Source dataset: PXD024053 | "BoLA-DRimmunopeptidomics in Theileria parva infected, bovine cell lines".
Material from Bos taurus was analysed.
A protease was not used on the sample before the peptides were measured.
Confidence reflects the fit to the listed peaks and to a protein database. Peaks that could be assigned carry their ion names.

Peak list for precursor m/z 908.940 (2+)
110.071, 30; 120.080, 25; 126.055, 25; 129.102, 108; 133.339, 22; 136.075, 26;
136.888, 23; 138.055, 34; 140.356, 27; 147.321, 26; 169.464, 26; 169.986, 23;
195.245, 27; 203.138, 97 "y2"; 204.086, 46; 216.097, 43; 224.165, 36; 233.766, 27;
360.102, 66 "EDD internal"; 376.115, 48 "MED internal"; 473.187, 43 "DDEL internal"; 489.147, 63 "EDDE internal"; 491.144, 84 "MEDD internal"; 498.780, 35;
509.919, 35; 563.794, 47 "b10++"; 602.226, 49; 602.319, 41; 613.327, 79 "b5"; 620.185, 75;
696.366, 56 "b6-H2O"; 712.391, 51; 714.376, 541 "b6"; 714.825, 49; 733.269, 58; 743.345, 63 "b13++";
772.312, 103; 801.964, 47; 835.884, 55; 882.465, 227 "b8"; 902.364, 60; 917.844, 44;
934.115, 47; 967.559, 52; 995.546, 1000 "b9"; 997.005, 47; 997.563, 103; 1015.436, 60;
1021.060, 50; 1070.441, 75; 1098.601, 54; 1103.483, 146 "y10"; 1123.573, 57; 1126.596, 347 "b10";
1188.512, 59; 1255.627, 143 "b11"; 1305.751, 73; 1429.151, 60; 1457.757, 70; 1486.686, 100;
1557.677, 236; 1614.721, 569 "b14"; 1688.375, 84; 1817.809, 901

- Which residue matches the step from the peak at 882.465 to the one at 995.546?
  gap=113.081; residue=leucine or isoleucine (L/I); residue mass=113.084

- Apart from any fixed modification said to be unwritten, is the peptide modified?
  None.

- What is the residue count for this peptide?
  The peptide is 16 residues long.

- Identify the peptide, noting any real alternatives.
  IERDVTPAIMEDDELA
Match confidence: confident, 99%

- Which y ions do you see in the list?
  y2 and y10.